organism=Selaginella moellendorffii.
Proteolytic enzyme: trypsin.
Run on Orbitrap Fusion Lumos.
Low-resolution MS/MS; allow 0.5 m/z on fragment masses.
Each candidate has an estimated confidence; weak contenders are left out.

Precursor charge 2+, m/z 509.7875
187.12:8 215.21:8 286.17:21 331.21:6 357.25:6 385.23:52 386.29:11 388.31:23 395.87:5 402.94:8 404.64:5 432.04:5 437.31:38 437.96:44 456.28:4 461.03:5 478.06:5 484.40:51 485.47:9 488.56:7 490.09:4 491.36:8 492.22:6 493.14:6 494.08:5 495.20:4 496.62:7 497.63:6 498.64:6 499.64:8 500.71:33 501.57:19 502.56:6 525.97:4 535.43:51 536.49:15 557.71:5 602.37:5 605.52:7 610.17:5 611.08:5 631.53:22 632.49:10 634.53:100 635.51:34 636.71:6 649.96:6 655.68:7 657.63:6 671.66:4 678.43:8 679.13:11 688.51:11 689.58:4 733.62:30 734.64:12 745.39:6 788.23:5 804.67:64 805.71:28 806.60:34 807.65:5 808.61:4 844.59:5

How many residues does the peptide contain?
A total of 10 residues.

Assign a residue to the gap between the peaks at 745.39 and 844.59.
The gap amounts to 99.20; the matching residue is valine (V) at residue mass 99.07.

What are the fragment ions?
  331.21 y3
  388.31 y4
  535.43 y5
  634.53 y6
  733.62 y7
  804.67 y8
  402.94 y8 2+
  215.21 b2
  286.17 b3
  385.23 b4
  484.40 b5
  631.53 b6
  688.51 b7
  745.39 b8
  844.59 b9
  357.25 a4
  500.71 parent-H2O 2+
  386.29 b4 isotope
  485.47 b5 isotope
  536.49 y5 isotope
  632.49 b6 isotope
  635.51 y6 isotope
  689.58 b7 isotope
  734.64 y7 isotope
  805.71 y8 isotope

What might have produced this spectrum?
DVAVVFGGVR 0.99

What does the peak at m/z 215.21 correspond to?
m/z 215.21, ion b2, the first 2 residues (DV), charge 1+.